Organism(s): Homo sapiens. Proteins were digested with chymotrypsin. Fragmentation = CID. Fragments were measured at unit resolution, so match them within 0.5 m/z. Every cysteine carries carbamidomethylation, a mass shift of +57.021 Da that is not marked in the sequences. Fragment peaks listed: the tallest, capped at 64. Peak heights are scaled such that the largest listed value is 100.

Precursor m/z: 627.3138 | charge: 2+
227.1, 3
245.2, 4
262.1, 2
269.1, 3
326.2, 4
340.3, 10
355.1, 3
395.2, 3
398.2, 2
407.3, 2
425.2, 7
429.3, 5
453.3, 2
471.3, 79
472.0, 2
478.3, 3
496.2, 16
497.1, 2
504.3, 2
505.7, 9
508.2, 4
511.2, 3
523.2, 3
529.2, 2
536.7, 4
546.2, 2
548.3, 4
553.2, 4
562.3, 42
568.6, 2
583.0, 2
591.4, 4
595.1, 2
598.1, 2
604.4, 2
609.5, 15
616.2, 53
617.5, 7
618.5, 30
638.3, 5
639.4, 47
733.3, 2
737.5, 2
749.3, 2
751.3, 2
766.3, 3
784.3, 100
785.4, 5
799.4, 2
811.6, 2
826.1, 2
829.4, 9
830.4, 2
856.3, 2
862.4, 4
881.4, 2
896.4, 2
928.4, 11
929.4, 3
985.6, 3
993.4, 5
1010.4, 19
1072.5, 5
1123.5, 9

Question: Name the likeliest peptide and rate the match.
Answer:
1. ALATCVNVVGSY | 99%

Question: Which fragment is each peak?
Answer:
y2	269.1
y3	326.2
y4	425.2
b6	616.2
prec-H2O 2+	618.5
y6	638.3
b8	829.4
b8 isotope	830.4
b9	928.4
b9 isotope	929.4
b10	985.6
b11	1072.5

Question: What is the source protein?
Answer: Uromodulin (UMOD, P07911), residues 122 to 133.

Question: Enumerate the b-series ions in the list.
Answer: b6, b8, b9, b10 and b11.

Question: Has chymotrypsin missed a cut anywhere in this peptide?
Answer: The enzyme failed to cut after L2, giving a count of 1.